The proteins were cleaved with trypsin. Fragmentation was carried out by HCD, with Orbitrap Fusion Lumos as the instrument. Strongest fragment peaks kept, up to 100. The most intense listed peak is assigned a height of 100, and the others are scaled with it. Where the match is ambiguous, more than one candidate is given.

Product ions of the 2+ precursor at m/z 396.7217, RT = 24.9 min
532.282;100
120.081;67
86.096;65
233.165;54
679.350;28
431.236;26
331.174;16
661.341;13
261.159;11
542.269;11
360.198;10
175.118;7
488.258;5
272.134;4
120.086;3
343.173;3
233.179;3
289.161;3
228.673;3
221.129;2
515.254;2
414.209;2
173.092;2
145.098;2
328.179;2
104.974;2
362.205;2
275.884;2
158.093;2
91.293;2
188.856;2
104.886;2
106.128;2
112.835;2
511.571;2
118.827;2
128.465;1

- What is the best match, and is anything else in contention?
  LFTAANR (confidence 99%)

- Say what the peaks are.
  L/I immonium = 86.096 | F immonium = 120.081 | int(TA-CO) = 145.098 | y1-NH3 = 158.093 | int(TA) = 173.092 | y1 = 175.118 | a2 = 233.165 | b2 = 261.159 | y2-NH3 = 272.134 | y2 = 289.161 | y6-H2O(2+) = 331.174 | y3-NH3 = 343.173 | y3 = 360.198 | b3 = 362.205 | y4-NH3 = 414.209 | y4 = 431.236 | y5-NH3 = 515.254 | y5 = 532.282 | y6-H2O = 661.341 | y6 = 679.350

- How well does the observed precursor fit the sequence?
  That is an error of -0.2 ppm, since the calculated m/z is 396.7218.

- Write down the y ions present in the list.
  y1, y2, y3, y4, y5 and y6.

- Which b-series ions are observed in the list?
  b2 and b3.

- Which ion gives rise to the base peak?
  The ion y5 accounts for m/z 532.282: the last 5 residues (TAANR), charge 1+.